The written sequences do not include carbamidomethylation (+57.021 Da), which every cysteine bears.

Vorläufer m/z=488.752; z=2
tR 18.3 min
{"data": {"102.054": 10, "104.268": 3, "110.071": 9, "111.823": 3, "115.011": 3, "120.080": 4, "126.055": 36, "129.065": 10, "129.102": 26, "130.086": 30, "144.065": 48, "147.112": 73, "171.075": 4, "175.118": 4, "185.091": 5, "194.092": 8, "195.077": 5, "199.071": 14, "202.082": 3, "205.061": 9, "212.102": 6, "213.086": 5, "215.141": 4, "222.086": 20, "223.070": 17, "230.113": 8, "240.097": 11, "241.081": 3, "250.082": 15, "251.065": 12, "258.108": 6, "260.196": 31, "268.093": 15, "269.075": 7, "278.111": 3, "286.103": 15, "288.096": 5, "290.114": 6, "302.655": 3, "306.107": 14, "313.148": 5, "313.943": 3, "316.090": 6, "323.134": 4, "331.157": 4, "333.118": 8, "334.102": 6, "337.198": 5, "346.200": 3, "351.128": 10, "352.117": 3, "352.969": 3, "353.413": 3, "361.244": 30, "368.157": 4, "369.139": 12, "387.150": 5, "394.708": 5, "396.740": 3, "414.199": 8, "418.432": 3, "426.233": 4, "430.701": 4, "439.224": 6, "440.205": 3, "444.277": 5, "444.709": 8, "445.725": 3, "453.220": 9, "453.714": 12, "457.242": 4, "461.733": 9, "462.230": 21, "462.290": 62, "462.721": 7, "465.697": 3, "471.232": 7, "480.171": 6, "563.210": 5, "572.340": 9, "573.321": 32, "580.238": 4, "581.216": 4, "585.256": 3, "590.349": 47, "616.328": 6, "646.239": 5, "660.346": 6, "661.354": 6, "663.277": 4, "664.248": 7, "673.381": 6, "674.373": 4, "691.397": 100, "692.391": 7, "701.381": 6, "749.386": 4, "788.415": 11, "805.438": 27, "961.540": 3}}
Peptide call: [+42.0106]-ENTQTTIK
Reliability: very strong, 99%
Formula: C40H69N11O17; Theoretical neutral mass: 975.4873 Da; Matched intensity: 57%; Backbone bonds with an ion: 7 of 7; Taxon: Homo sapiens; Order taken from the database: none
Peak labels:
* 147.112 = y1 +K
* 260.196 = y2 +I
* 361.244 = y3 +T
* 462.290 = y4 +T
* 590.349 = y5 +Q
* 691.397 = y6 +T
* 346.200 = y6^2
* 805.438 = y7 +N
* 286.103 = b2 +[+42.0106]-EN
* 387.150 = b3 +T
* 129.102 = y1-18
* 130.086 = y1-17
* 444.277 = y4-18
* 572.340 = y5-18
* 573.321 = y5-17
* 673.381 = y6-18
* 674.373 = y6-17
* 337.198 = y6-18^2
* 788.415 = y7-17
* 394.708 = y7-17^2
* 268.093 = b2-18
* 269.075 = b2-17
* 369.139 = b3-18
* 144.065 = a1
* 258.108 = a2
* 212.102 = int(TQ-18)
* 230.113 = int(TQ)
* 102.054 = Imm-E

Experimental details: The sample material stems from Homo sapiens. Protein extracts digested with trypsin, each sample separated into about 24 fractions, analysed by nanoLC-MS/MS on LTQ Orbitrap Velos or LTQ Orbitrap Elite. The proteins had been digested by trypsin. Dissociation method: HCD.